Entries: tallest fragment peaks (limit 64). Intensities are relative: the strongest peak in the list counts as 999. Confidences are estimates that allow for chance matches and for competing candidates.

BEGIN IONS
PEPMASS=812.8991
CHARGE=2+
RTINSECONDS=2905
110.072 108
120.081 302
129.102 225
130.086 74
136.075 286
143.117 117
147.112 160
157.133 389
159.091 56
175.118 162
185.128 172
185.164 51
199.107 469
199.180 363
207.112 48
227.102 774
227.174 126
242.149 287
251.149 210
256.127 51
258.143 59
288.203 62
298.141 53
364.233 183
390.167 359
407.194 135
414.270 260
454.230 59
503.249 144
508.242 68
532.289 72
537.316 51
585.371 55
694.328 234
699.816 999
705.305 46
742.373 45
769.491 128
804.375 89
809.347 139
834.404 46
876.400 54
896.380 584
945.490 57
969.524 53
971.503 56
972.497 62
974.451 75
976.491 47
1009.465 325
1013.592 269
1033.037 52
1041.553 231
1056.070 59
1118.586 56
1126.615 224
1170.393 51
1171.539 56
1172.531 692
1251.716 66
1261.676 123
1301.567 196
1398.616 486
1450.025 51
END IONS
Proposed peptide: ILPEYLSN[+0.9840]WTMEK [high]
Modified residues: deamidation on N8
Chemical formula: C75H113N15O23S
Mass error: -1.1 ppm
Explained intensity: 61%
Organism: Homo sapiens
Precursor neutral mass: 1623.784 Da
Residues whose order the peaks leave open: M11-E12
Ions assigned: 129.102: y1-H2O | 130.086: y1-NH3 | 136.075: immonium Y | 147.112: y1 | 159.091: immonium W | 199.107: internal PE-CO | 199.180: a2 | 227.102: internal PE | 227.174: b2 | 258.143: y2-H2O | 390.167: y3-NH3 | 407.194: y3 | 503.249: internal LPEY | 508.242: y4 | 694.328: y5 | 699.816: y11 2+ | 705.305: internal PEYLSN[+0.9840] | 804.375: precursor-NH3 2+ | 809.347: y6 | 896.380: y7 | 1009.465: y8 | 1172.531: y9 | 1301.567: y10 | 1398.616: y11

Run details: Sample origin: Homo sapiens. Proteins were proteolysed with trypsin. Frag. method: HCD.